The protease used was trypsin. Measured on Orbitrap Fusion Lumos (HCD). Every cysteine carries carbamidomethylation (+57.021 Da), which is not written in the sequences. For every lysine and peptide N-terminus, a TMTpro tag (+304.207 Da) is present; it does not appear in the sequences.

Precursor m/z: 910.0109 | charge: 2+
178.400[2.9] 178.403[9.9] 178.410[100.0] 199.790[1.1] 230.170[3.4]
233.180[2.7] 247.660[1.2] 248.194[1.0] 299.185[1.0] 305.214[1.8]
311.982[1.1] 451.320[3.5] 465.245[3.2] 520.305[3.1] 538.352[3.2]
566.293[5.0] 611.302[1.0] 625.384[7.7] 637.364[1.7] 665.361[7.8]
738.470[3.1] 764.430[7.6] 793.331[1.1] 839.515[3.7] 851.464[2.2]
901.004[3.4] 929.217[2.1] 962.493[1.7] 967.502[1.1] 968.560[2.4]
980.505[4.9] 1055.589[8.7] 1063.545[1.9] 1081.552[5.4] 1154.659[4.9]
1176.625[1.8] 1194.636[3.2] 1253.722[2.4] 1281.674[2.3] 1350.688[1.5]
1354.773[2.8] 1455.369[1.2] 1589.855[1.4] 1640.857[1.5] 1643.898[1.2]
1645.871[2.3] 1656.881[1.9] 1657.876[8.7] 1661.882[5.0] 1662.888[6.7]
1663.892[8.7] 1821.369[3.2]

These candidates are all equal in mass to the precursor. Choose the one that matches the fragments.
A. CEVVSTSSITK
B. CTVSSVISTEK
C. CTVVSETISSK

C; CTVVSETISSK.

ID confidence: 99%
Annotation: 451.320 y1 | 538.352 y2 | 625.384 y3 | 738.470 y4 | 839.515 y5 | 968.560 y6 | 1055.589 y7 | 1154.659 y8 | 1253.722 y9 | 1354.773 y10 | 465.245 b1 | 566.293 b2 | 665.361 b3 | 764.430 b4 | 851.464 b5 | 980.505 b6 | 1081.552 b7 | 1194.636 b8 | 1281.674 b9 | 962.493 b6-H2O | 1063.545 b7-H2O | 1176.625 b8-H2O | 1350.688 b10-H2O | 637.364 a3 | 901.004 prec-H2O(2+) | 305.214 intact tag